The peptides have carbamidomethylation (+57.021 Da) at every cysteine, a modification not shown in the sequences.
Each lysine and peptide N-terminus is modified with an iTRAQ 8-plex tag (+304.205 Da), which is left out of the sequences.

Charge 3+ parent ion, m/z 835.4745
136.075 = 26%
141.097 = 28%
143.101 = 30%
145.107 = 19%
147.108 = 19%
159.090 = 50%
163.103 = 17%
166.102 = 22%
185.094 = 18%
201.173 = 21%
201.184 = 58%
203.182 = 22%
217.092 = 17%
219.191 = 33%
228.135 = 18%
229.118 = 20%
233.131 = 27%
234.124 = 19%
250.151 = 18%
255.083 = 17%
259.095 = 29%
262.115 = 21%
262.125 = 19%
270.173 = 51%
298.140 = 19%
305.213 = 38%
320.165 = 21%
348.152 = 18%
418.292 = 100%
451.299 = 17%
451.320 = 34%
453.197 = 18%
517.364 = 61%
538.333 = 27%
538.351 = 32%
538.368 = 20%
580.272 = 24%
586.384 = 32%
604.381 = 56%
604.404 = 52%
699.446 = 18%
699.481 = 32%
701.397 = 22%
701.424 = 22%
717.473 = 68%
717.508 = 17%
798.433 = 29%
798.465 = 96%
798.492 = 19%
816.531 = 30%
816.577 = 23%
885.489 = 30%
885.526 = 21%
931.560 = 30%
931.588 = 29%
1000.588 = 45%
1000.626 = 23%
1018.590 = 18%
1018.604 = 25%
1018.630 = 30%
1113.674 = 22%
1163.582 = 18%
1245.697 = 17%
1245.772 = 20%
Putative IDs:
1) LVSLVDSLNFNLSPYSK [99%]
Theoretical neutral mass: 2503.4147 Da
Matched intensity: 39%
From protein: GDSL esterase/lipase (Ahy_A10g051274, A0A445BCB9)
Residues whose order the peaks leave open: V5-D6, L8-L12
Ion assignments: 418.292 b_1; 798.465 y_4; 717.473 b_4; 517.364 b_2; 604.404 b_3; 1000.588 b_7-H2O; 305.213 whole tag; 451.320 y_1; 699.481 b_4-H2O; 538.351 y_2; 586.384 b_3-H2O; 885.489 y_5; 931.588 b_6; 136.075 imm(Y); 1018.604 b_7; 1113.674 b_8-H2O; 701.424 y_3

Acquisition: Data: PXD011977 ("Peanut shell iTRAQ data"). Origin (species): Arachis hypogaea. Recorded for this sample: run type: fraction series; material: shell; extract: high-pH reversed-phase peptide fraction; itraq channels: mixed treatment conditions. The digestion used trypsin. Mass spectrometer used: TripleTOF 5600.